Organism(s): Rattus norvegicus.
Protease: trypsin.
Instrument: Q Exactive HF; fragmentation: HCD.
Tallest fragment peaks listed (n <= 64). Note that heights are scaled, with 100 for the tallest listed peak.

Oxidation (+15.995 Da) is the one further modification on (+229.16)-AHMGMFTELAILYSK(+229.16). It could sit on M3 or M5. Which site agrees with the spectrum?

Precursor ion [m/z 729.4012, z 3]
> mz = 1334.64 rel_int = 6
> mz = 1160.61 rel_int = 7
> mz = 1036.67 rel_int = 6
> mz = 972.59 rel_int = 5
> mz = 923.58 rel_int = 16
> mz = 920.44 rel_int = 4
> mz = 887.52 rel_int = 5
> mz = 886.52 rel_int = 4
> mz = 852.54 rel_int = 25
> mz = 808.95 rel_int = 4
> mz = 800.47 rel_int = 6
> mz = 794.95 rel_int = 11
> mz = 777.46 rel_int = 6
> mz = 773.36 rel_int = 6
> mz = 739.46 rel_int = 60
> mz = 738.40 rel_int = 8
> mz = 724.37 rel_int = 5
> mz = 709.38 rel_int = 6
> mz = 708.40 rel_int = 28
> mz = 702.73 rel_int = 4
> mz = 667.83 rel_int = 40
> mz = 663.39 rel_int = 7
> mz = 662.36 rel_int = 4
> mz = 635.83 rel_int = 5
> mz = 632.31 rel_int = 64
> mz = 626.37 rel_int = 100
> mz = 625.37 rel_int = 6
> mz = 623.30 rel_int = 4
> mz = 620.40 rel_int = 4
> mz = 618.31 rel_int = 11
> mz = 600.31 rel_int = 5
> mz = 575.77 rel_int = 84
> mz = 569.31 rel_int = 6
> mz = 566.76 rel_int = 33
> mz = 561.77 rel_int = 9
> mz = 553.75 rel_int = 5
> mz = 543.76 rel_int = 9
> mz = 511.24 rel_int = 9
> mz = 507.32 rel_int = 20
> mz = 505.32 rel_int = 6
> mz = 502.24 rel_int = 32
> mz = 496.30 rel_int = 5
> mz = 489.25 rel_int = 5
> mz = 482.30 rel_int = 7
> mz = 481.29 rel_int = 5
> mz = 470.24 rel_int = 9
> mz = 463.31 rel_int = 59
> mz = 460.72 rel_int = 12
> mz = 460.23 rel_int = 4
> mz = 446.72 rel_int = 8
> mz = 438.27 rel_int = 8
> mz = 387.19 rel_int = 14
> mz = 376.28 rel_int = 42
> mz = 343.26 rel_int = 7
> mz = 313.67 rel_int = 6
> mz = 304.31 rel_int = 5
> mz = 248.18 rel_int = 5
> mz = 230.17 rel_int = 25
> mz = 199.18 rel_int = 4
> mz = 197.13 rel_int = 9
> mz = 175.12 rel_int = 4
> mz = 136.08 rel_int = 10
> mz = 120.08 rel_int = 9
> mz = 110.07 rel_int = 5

The modification lies on M5, hence (+229.16)-AHMGM(+15.99)FTELAILYSK(+229.16). The ions b4²⁺ at 313.67 and b3 at 569.31 fit M5 and not M3.

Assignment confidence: confident, 98%
Marked peaks: y1 (376.28), y2 (463.31), y3 (626.37), y4 (739.46), y5 (852.54), y6 (923.58), y7 (1036.67), b2 (438.27), b3 (569.31), b4²⁺ (313.67), b5 (773.36), b5²⁺ (387.19), b6 (920.44), b6²⁺ (460.72), b7²⁺ (511.24), b8²⁺ (575.77), b9²⁺ (632.31), b10 (1334.64), b10²⁺ (667.83), b11²⁺ (724.37), y9-NH3²⁺ (625.37), b7-H2O²⁺ (502.24), b8-H2O²⁺ (566.76), b9-H2O²⁺ (623.30), imm. H (110.07), imm. F (120.08), imm. Y (136.08), intact tag (230.17)